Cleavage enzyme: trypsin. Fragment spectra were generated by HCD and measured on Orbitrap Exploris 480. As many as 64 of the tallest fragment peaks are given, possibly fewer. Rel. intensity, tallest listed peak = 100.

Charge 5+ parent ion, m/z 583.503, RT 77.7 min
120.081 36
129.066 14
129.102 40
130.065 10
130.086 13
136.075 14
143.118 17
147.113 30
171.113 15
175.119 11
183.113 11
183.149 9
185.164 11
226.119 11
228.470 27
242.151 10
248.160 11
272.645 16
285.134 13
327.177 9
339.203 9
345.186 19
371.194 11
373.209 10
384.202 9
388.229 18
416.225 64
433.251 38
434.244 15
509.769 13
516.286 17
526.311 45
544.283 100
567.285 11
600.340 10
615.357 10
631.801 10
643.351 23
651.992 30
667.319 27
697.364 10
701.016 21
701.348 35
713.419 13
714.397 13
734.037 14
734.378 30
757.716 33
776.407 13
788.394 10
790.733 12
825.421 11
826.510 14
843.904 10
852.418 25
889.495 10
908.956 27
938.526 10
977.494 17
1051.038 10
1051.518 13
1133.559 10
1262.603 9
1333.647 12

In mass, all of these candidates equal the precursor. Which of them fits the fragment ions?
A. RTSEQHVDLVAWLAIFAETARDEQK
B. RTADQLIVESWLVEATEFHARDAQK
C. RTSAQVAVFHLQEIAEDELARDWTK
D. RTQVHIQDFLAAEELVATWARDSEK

RTSAQVAVFHLQEIAEDELARDWTK, candidate C. Series b and y, matched ions: 2 for A, 2 for B, 29 for C and 1 for D.

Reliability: 0.99
Ion assignments: {"y1": 147.113, "y2": 248.160, "y3": 434.244, "y6": 776.407, "y7": 889.495, "y8(2+)": 509.769, "y9": 1133.559, "y9(2+)": 567.285, "y10": 1262.603, "y10(2+)": 631.801, "y11": 1333.647, "y11(2+)": 667.319, "y13(2+)": 788.394, "y14(2+)": 852.418, "y15(2+)": 908.956, "y16(2+)": 977.494, "y16(3+)": 651.992, "y17(2+)": 1051.038, "y17(3+)": 701.016, "y18(3+)": 734.037, "y19(3+)": 757.716, "y20(3+)": 790.733, "b3": 345.186, "b4": 416.225, "b5": 544.283, "b5(2+)": 272.645, "b6": 643.351, "b7": 714.397, "b13(2+)": 734.378, "y1-H2O": 129.102, "y1-NH3": 130.086, "y14-NH3(2+)": 843.904, "b3-H2O": 327.177, "b7-NH3": 697.364, "a4": 388.229, "a5": 516.286, "a6": 615.357, "internal VA-CO": 143.118, "internal VA": 171.113, "internal LQ": 242.151, "internal FH": 285.134, "internal LQE": 371.194, "internal VFH": 384.202, "F immonium": 120.081, "y17(3+) M+1": 701.348}